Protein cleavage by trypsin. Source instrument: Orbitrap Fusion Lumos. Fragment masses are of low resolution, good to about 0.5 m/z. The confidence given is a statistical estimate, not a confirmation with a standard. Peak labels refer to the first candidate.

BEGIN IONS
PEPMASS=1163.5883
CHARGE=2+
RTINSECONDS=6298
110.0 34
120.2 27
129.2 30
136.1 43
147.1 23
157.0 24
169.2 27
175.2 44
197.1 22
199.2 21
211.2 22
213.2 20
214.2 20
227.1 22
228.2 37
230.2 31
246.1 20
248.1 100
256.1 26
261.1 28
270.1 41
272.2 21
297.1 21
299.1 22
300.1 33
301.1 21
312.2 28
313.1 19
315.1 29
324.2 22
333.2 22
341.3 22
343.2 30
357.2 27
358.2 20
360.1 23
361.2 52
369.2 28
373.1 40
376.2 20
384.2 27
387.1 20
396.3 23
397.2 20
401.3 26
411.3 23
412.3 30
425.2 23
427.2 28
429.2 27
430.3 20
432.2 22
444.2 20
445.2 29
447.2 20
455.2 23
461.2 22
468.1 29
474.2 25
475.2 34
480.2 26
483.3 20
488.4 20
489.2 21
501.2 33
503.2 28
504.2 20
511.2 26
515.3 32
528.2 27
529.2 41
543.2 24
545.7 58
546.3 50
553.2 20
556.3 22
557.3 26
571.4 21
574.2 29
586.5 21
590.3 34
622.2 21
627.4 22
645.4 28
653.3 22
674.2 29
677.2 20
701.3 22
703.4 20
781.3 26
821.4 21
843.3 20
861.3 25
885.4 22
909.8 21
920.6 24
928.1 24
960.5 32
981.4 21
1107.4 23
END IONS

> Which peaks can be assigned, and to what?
{"147.1": "y1", "432.2": "y4", "503.2": "y5", "590.3": "y6", "703.4": "y7", "960.5": "y10", "475.2": "b4", "546.3": "b5", "129.2": "y1-H2O", "528.2": "b5-H2O", "529.2": "b5-NH3", "333.2": "a3", "447.2": "a4", "248.1": "b2 or y2", "343.2": "y3-H2O or b3-H2O", "361.2": "b3 or y3", "120.2": "F immonium", "136.1": "Y immonium"}

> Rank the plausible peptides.
#1 SC(cam)LNAPYVEGQFVSALSAAITK [0.99]

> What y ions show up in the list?
y1, y4, y5, y6, y7 and y10.

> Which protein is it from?
Uncharacterized protein (SPN3US_0087, G5DEI0), residues 57 to 78.